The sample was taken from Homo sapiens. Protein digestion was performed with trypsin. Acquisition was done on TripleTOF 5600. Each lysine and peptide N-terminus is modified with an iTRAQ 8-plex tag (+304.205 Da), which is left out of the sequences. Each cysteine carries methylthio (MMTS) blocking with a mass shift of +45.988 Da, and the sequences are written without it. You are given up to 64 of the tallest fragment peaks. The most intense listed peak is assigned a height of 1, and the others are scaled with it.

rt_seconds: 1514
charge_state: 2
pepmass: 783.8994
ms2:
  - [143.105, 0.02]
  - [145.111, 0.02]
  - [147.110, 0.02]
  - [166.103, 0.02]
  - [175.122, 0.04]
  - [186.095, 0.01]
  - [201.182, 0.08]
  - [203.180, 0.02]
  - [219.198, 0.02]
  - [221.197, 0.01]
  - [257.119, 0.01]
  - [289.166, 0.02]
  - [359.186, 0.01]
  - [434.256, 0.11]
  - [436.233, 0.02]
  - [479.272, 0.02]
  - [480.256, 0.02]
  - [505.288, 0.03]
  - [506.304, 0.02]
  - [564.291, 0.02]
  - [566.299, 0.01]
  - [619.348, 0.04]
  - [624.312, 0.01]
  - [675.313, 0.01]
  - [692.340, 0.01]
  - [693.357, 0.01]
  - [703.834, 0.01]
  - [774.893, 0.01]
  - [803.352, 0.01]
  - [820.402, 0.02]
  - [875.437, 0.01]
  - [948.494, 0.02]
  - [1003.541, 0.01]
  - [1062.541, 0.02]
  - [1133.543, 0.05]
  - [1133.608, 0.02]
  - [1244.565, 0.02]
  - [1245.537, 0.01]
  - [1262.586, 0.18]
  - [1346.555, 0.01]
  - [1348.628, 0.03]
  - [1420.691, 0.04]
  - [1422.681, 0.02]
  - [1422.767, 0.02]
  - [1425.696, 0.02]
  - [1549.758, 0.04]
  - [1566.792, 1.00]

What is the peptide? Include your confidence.
* EANQQQQFNR (confident)

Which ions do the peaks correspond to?
y1: 175.122
y2: 289.166
y3: 436.233
y4: 564.291
y5: 692.340
y6: 820.402
y9: 1133.543
b1: 434.256
b2: 505.288
b5: 875.437
y5-NH3: 675.313
p-H2O++: 774.893
p: 1566.792

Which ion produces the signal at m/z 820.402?
m/z 820.402 corresponds to y6, i.e. the last 6 residues (QQQFNR), charge 1+.

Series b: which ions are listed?
b1, b2 and b5.

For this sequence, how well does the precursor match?
With a calculated m/z of 783.8999, the error comes to -0.7 ppm.